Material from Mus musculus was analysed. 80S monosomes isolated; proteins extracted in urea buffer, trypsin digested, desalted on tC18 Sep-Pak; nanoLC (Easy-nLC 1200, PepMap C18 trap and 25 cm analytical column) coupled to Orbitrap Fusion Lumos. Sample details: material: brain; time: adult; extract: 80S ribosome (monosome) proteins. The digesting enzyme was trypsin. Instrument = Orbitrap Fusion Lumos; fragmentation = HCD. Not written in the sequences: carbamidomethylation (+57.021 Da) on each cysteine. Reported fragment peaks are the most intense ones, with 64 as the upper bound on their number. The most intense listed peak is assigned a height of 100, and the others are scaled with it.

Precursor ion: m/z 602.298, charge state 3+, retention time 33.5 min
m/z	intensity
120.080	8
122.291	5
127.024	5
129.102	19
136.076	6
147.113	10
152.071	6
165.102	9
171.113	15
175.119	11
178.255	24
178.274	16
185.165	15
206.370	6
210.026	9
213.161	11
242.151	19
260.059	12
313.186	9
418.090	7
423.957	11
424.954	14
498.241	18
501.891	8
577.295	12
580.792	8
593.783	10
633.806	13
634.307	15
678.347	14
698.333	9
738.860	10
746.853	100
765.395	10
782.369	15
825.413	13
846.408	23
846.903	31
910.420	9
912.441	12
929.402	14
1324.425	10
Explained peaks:
175.12 → y1 +R
633.81 → y11++
698.33 → y12++ +E
746.85 → y13++ +P
782.37 → y14++ +A
846.41 → y16++ +GA
171.11 → b2 +LG
242.15 → b3 +A
313.19 → b4 +A
136.08 → Imm-Y
634.31 → y11++ isotope
846.90 → y16++ isotope
Candidate sequences:
  LGAAPEEESAYVAGERR | strong
Mods: none; Chemical formula: C76H121N23O28; Theoretical neutral mass: 1803.8751 Da; Explained intensity: 44%; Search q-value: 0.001; Taxon: Mus musculus; Observed mass: 1803.872 Da